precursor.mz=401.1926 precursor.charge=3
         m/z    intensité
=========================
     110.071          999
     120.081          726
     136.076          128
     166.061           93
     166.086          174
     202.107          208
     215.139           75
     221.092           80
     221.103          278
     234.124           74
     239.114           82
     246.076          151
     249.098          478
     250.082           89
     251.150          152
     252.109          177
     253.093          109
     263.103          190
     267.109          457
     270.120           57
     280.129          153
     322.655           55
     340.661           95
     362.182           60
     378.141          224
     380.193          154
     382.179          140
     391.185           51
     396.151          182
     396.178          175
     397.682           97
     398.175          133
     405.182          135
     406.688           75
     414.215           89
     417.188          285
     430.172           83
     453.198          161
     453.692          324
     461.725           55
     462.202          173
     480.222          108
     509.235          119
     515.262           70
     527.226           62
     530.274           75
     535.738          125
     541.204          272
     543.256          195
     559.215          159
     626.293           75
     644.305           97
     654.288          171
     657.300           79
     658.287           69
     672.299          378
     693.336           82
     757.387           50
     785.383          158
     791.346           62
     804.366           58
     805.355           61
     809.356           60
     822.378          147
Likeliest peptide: LEHEYIHNF [near certain]
Chemical formula: C56H76N14O16 | Monoisotopic mass: 1200.5564 Da | Error: -0.3 ppm | Explained intensity: 66%
Annotation: y1 = 166.086, y2 = 280.129, y3 = 417.188, y4 = 530.274, y5 = 693.336, y6 = 822.378, y7 2+ = 480.222, b3 = 380.193, b4 = 509.235, b5 = 672.299, b6 = 785.383, b7 2+ = 461.725, y2-NH3 = 263.103, y6-H2O = 804.366, y6-NH3 = 805.355, y8-H2O 2+ = 535.738, b3-H2O = 362.182, b5-H2O = 654.288, a2 = 215.139, a5 = 644.305, a6 = 757.387, int EH-CO = 239.114, int EH-H2O = 249.098, int IH = 251.150, int HN = 252.109, int EH = 267.109, int EHE-H2O = 378.141, int EHE = 396.151, int YIH = 414.215, int HEY = 430.172, int HEYI = 543.256, int EHEY = 559.215, Imm-H = 110.071, Imm-F = 120.081, Imm-Y = 136.076

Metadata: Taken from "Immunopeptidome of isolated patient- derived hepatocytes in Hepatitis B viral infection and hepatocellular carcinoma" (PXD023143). Derived from Homo sapiens. Recorded for this sample: extract: HLA-I bound peptides (immunoprecipitation). Peptides analyzed as is, no protease digest. Acquired on Orbitrap Fusion Lumos with HCD.